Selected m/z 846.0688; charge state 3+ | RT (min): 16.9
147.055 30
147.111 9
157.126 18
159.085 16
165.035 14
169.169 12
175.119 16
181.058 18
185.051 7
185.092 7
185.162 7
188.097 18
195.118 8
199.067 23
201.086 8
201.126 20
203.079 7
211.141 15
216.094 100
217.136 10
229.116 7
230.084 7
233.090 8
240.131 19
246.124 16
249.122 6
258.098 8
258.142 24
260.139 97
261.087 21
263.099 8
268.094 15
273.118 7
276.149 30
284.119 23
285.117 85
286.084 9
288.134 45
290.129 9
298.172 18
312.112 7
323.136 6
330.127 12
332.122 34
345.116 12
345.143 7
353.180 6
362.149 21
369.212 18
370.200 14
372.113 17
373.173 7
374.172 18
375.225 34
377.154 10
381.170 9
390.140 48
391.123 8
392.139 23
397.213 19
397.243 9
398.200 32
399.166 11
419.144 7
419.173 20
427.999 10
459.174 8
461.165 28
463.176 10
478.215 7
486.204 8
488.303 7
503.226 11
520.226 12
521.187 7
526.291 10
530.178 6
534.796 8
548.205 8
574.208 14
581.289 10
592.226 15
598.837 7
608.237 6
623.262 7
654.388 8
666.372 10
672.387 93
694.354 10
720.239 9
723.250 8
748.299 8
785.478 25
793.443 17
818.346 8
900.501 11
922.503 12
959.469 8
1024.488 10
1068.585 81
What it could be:
* SQC[+57.0215]IMEAEFDEKPADLPSLVEK, 0.99
Mods: carbamidomethylation on C3
Chemical formula: C109H174N26O39S2
Theoretical neutral mass: 2535.1873 Da
Share of listed intensity explained: 40%
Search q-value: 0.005
Interpreted peaks:
b(2)	216.094
y(6)	672.387
y(10)	1068.585
internal-MEA	332.122
y(3)	375.225
y(2)	276.149
internal-MEAE	461.165
y(7)	785.478
y(2)-18	258.142
internal-EFD	392.139
internal-PAD	284.119
b(2)-17	199.067
a(2)	188.097
internal-IME	374.172
internal-LPS	298.172
internal-EAE	330.127
y(8)	900.501
internal-PADLPS	581.289
y(10)-17^2	526.291
internal-AEFD	463.176
y(18)^2	1024.488
internal-PSLV	397.243
y(1)	147.111
y(6)-18	654.388
y(10)^2	534.796
y(4)	488.303
internal-EAE-18	312.112
internal-EFDE	521.187
y(11)^2	598.837
internal-DEK	373.173

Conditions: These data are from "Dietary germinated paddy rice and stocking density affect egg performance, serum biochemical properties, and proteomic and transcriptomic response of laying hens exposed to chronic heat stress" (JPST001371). The origin of the sample is Gallus gallus. Experimental condition: strain: Hy-line Brown; material: serum; heat stress: chronic cyclic 27-35 °C; method: nanoLC-MS/MS Q-TOF positive mode. Proteolytic enzyme: trypsin.